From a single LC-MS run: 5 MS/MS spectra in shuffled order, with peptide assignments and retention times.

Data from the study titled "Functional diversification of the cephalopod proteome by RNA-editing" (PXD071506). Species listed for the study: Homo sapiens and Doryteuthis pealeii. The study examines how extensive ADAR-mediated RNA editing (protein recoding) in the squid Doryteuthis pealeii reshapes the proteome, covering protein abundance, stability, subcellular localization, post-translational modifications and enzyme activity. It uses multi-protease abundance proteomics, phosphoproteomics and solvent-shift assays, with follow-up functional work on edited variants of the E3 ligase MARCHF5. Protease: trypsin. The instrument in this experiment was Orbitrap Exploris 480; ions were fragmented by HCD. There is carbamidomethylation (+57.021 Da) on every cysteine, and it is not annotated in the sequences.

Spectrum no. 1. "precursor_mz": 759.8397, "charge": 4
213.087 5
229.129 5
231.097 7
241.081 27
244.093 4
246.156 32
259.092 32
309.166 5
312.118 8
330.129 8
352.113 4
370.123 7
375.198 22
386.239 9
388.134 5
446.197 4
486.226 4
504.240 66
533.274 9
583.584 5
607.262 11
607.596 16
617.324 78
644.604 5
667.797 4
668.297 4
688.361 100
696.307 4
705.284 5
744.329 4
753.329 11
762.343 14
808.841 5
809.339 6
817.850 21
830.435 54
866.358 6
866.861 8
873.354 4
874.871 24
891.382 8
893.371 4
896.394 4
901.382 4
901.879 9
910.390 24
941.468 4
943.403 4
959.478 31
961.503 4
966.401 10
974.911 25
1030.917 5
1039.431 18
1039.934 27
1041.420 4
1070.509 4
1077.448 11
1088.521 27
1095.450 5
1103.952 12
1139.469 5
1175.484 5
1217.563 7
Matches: {"SVKAM[Oxidation]GGDEGEKEGNENAEEEAAAIEEAR": "99%"}
Assigned peaks:
y2-NH3 229.13
int EE-CO 231.10
int EE-H2O 241.08
int NE 244.09
y2 246.16
int EE 259.09
y5^2 309.17
int AEE-H2O 312.12
int AEE 330.13
int EEE-H2O 370.12
y3 375.20
b4 386.24
int EEE 388.13
b9^2 446.20
y4-H2O 486.23
y4 504.24
b5 533.27
b17^3 583.58
b18^3 607.26
b18^3+i 607.60
y5 617.32
b13^2 667.80
b13^2+i 668.30
y6 688.36
b14^2 696.31
b8-H2O 744.33
b15^2 753.33
b8 762.34
b16-H2O^2 808.84
b16-NH3^2 809.34
b16^2 817.85
y8 830.44
b17-NH3^2 866.36
b17-NH3^2+i 866.86
b17^2 874.87
b9 891.38
b18-H2O^2 901.38
b18-NH3^2 901.88
b18^2 910.39
y9-H2O 941.47
y9 959.48
b19-NH3^2 966.40
b19^2 974.91
b20-NH3^2 1030.92
b20^2 1039.43
b20^2+i 1039.93
y10-H2O 1070.51
b11 1077.45
y10 1088.52
b21-NH3^2 1095.45
b21^2 1103.95
b22^2 1139.47
y11 1217.56
Retention time: 54.1 min

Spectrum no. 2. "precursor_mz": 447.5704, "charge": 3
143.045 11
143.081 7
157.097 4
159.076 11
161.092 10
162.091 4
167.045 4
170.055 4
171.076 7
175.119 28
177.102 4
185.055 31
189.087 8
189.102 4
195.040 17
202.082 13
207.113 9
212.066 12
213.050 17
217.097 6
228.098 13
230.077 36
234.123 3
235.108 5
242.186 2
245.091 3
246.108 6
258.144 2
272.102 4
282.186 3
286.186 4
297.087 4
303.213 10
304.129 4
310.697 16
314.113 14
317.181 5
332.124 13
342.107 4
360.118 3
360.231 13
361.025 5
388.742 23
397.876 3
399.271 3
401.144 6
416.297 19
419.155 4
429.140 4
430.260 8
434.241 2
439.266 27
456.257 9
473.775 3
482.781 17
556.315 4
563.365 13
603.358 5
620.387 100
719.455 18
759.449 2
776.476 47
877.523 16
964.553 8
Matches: {"DNFSTGVGFLKR": "99%"}
Assigned peaks:
int GV 157.10
int TG 159.08
int ST-CO 161.09
int ST-H2O 171.08
y1 175.12
int ST 189.09
a2 202.08
int FS-CO 207.11
b2-H2O 212.07
b2-NH3 213.05
int FS-H2O 217.10
int STG-H2O 228.10
b2 230.08
int FS 235.11
int LK 242.19
int STG 246.11
int TGV 258.14
y4^2 282.19
y2-NH3 286.19
y2 303.21
y5^2 310.70
b3-NH3 360.12
y6^2 360.23
y7^2 388.74
y3-NH3 399.27
y3 416.30
y8-H2O^2 430.26
y8^2 439.27
y9-H2O^2 473.78
y9^2 482.78
y10^2 556.32
y4 563.37
y5-NH3 603.36
y5 620.39
y6 719.46
y7-NH3 759.45
y7 776.48
y8 877.52
y9 964.55
Retention time: 67.6 min

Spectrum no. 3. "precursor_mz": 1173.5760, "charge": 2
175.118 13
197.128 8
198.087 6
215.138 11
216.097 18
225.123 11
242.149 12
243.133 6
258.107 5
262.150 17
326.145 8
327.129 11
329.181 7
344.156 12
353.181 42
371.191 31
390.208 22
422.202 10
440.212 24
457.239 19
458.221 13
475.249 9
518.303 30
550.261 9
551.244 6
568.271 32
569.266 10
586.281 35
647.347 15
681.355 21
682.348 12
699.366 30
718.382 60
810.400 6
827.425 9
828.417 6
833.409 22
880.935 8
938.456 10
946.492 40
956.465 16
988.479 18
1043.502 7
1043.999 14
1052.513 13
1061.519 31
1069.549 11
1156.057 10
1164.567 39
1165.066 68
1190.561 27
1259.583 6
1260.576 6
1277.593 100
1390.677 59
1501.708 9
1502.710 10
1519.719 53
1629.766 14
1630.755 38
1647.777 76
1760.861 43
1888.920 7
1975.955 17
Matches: {"ELQSQIQELSEDLDAEKQSR": "99%"}
Assigned peaks:
y1 175.12
int QS-H2O 198.09
a2 215.14
int QS 216.10
b2-H2O 225.12
int LQ 242.15
b2 243.13
int QE 258.11
y2 262.15
int QSQ-H2O 326.15
int LQS 329.18
int QSQ 344.16
b3-H2O 353.18
b3 371.19
y3 390.21
b4-H2O 440.21
int LQSQ 457.24
b4 458.22
y4 518.30
b5-H2O 568.27
b5 586.28
y5 647.35
b6-H2O 681.36
b6 699.37
y6 718.38
b7-NH3 810.40
b7 827.43
y7 833.41
y15^2 880.94
b8-H2O 938.46
y8 946.49
b8 956.47
y17^2 988.48
y9-H2O 1043.50
y18-NH3^2 1044.00
y18^2 1052.51
y9 1061.52
b9 1069.55
precursor-H2O^2 1164.57
precursor-NH3^2 1165.07
y10 1190.56
y11-H2O 1259.58
y11-NH3 1260.58
y11 1277.59
y12 1390.68
y13-H2O 1501.71
y13-H2O+i 1502.71
y13 1519.72
y14-H2O 1629.77
y14-NH3 1630.76
y14 1647.78
y15 1760.86
y16 1888.92
y17 1975.96
Retention time: 86.0 min

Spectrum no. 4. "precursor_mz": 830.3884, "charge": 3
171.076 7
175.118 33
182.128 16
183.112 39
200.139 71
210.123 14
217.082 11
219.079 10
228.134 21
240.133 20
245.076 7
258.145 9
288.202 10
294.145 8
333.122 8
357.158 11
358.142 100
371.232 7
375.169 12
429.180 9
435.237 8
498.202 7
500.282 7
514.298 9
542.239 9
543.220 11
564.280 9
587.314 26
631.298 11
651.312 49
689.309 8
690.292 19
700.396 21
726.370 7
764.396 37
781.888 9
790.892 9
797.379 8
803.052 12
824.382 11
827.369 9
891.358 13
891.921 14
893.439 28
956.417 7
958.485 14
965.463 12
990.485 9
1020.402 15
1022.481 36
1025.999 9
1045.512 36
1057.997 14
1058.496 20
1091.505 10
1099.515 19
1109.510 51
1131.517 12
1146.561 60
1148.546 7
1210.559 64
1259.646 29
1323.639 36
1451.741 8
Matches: {"QVM[Oxidation]ANFSDEKLTSEEISEM[Oxidation]IR": "99%"}
Assigned peaks:
y1 175.12
a2 200.14
b2-H2O 210.12
int SE 217.08
int M[Oxidation]A 219.08
b2 228.13
int EK-H2O 240.13
int DE 245.08
int EK 258.15
y2 288.20
int M[Oxidation]AN 333.12
b3-H2O 357.16
b3-NH3 358.14
b3 375.17
b4-NH3 429.18
y3 435.24
y4-CH4SO 500.28
b5-H2O 542.24
b5-NH3 543.22
y4 564.28
y5-CH4SO 587.31
b11-H2O^2 631.30
y5 651.31
b6-H2O 689.31
b6-NH3 690.29
y6-CH4SO 700.40
y12^2 726.37
y6 764.40
y13-H2O^2 781.89
y13^2 790.89
precursor-H2O^3 824.38
b8-H2O 891.36
y15^2 891.92
y7 893.44
y8-CH4SO 958.49
y16^2 965.46
b9-H2O 1020.40
y8 1022.48
y18-CH4SO^2 1026.00
y9-CH4SO 1045.51
y18^2 1058.00
y18^2+i 1058.50
y9-H2O 1091.51
y19-CH4SO^2 1099.52
y9 1109.51
y19^2 1131.52
y10-CH4SO 1146.56
y10 1210.56
y11-CH4SO 1259.65
y11 1323.64
y12 1451.74
Retention time: 75.2 min

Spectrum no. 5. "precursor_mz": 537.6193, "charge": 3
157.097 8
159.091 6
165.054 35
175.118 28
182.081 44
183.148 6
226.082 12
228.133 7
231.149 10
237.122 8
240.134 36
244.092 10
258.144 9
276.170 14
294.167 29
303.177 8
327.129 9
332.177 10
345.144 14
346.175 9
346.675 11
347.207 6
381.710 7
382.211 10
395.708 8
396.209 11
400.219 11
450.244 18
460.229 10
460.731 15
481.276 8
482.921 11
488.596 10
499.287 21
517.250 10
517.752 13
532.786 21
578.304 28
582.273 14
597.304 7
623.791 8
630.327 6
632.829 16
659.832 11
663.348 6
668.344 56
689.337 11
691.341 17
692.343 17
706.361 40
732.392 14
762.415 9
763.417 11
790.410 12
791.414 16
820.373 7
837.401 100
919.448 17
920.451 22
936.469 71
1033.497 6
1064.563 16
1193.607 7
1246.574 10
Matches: {"FKAAEKVMQQFQR": "99%"}
Assigned peaks:
y1 175.12
int EK-H2O 240.13
int EK 258.14
b2 276.17
y2 303.18
b3 347.21
int KAAE 400.22
y3 450.24
y7-NH3^2 460.23
y12^3 488.60
y8^2 532.79
y4 578.30
y9^2 597.30
y10^2 632.83
y11-NH3^2 659.83
y11^2 668.34
y5-NH3 689.34
y5 706.36
y12^2 732.39
y6-NH3 820.37
y6 837.40
y7-NH3 919.45
y7 936.47
y8 1064.56
y9 1193.61
Retention time: 54.9 min